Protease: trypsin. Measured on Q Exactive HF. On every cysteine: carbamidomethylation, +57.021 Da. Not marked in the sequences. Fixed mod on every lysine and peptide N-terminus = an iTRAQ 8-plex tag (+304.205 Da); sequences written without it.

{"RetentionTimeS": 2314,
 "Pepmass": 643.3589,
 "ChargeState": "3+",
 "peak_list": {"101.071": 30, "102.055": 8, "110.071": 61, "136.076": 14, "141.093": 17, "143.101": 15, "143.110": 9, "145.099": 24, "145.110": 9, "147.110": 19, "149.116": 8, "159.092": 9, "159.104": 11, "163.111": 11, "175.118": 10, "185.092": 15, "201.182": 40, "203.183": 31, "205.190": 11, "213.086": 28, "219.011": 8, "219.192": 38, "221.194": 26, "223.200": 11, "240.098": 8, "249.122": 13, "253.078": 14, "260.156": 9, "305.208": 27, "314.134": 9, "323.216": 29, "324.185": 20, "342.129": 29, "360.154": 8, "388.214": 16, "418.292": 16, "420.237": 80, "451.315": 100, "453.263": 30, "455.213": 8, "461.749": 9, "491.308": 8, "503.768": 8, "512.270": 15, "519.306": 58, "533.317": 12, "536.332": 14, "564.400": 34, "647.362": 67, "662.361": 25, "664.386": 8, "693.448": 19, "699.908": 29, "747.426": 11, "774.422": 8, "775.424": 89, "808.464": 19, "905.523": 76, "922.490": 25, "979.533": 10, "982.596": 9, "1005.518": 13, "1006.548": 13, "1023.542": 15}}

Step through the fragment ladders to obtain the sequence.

The precursor, m/z 643.3589 with charge state 3+, has neutral mass 1927.055 Da.

y ladder from the C-terminus, baseline water + proton = 19.018:
y1 451.315: +432.297 = K(+304.21)
y2 564.400: +113.085 = L/I
y3 693.448: +129.048 = E
y4 808.464: +115.016 = D
y5 905.523: +97.059 = P
From the end of the y ladder to the whole peptide (MH+): 1022.54 = an open gap

Start at 1.007 (a proton) and follow the b series from the N-terminus:
b1 420.237: +419.230 = D with the terminal +304.21
b2 519.306: +99.069 = V
b3 647.362: +128.056 = Q
b4 775.424: +128.062 = Q
b5 922.490: +147.066 = F
b6 1023.542: +101.052 = T

The matched sequence, DVQQFTPDELK, has a theoretical mass of 1927.051 Da. The mass differences alone cannot distinguish L from I.

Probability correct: 99%
Peak assignments:
y1: 451.315
b4: 775.424
b1: 420.237
y5: 905.523
b3: 647.362
b2: 519.306
y2: 564.400
y5^2: 453.263
immonium Q: 101.071
int. PDE: 342.129
int. PD: 213.086
b5: 922.490
y4: 808.464
y3: 693.448
int. PD-28: 185.092
b6: 1023.542
b6-18: 1005.518
int. FT: 249.122
a4: 747.426
int. TPD: 314.134
a2: 491.308
immonium E: 102.055
int. PDEL: 455.213